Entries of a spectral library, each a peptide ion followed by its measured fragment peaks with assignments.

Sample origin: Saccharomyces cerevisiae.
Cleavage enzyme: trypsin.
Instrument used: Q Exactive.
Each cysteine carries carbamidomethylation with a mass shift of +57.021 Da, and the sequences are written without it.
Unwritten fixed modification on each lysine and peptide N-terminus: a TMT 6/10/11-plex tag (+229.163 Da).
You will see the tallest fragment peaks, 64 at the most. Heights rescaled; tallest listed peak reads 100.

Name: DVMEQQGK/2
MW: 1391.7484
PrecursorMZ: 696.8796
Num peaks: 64
110.072 5
120.081 26
133.043 6
136.076 9
162.022 5
173.150 9
175.119 12
175.157 5
176.160 5
179.049 45
186.153 8
188.160 11
228.516 5
230.171 100 intact tag
244.150 15
248.182 5
249.124 35
259.093 6
273.213 14
277.119 44
292.133 16
331.219 5
345.198 69 b1
376.277 19 y1
406.161 16
416.235 5
416.271 15 a2
433.298 28 y2
444.267 31 b2
499.345 10
561.357 15 y3
566.321 7
575.306 19 b3
597.327 5
598.414 8
672.389 6 y4-NH3
676.355 8 a4
688.378 7
688.872 8
689.415 12 y4
704.350 23 b4
722.379 6
805.417 5
818.458 8 y5
819.461 10
832.408 14 b5
833.413 16
849.435 5
850.442 6
932.478 5 y6-NH3
949.497 9 y6
950.500 14
960.471 6 b6
961.471 12
1018.486 6
1036.503 5
1048.567 5 y7
1049.572 13
1164.598 9
1218.616 5
1221.624 5
1235.638 19
1236.636 30
1238.644 31
ID confidence: near certain, 99%

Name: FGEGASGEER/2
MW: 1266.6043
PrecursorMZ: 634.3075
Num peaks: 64
110.072 25
112.087 9 imm. R-NH3
115.087 6
116.071 11
158.093 17 y1-NH3
167.093 4
173.150 7
175.119 53 y1
176.160 5
186.153 8
187.072 7 internal GE
188.160 10
195.088 4
226.119 4
228.511 5
230.171 100 intact tag
244.093 4 internal GEG
248.182 5
269.125 10
274.104 4 internal SGE
287.136 10 y2-NH3
301.207 4
304.162 43 y2
345.198 12
349.244 13 a1
358.229 4
376.276 12
377.240 12 b1
434.261 6 b2
455.190 4
490.227 4 y4
490.320 8
535.308 7 a3
560.232 4 y5-NH3
563.303 15 b3
577.259 4 y5
591.367 10
601.315 16
620.325 21 b4
625.303 5 precursor-H2O++
663.367 13 a5
691.362 20 b5
700.383 6
705.318 24 y7
750.397 6 a6
778.395 13 b6
786.452 4
829.428 4
830.428 6
834.364 4 y8
835.415 20 b7
891.381 25 y9
936.463 16 a8
964.459 20 b8
1015.506 4
1016.516 5
1038.450 19
1065.507 4 a9
1092.465 6
1093.501 6 b9
1095.472 14
1109.488 19
1110.487 23
1112.498 44
ID confidence: near certain, 99%